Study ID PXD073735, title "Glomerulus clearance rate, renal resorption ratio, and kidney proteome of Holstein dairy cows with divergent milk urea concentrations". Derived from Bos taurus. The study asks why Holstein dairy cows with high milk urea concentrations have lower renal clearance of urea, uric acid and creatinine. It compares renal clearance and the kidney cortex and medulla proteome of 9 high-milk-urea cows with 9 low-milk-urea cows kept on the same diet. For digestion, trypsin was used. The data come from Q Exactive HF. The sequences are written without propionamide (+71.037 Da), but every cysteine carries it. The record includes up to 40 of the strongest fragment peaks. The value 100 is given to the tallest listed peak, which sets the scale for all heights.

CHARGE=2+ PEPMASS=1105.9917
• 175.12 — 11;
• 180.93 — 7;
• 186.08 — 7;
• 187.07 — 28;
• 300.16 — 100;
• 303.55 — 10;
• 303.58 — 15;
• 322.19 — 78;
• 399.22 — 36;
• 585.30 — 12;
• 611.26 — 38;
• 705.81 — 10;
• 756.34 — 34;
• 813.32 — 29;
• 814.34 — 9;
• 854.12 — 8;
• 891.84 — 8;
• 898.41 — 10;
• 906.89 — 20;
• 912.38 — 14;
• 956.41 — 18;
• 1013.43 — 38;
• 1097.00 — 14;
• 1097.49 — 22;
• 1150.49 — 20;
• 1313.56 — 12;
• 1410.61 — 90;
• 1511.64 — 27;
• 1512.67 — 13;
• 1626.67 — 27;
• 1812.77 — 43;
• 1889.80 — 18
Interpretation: DALVWDTPYHTVSDCDFR
Assignment confidence: 99%
PTMs: only the fixed ones; Theoretical neutral mass: 2209.9739 Da; Error: -2.3 ppm; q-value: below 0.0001; Observed mass: 2209.969 Da
Ion assignments:
175.12,y1
187.07,b2
300.16,b3
322.19,y2
399.22,b4
585.30,b5
611.26,y4
705.81,y11++
756.34,y12++
813.32,y6
906.89,y14++
912.38,y7
956.41,y15++
1013.43,y8
1097.00,p-H2O++
1097.49,p-NH3++
1150.49,y9
1313.56,y10
1410.61,y11
1511.64,y12
1626.67,y13
1812.77,y14
1889.80,b16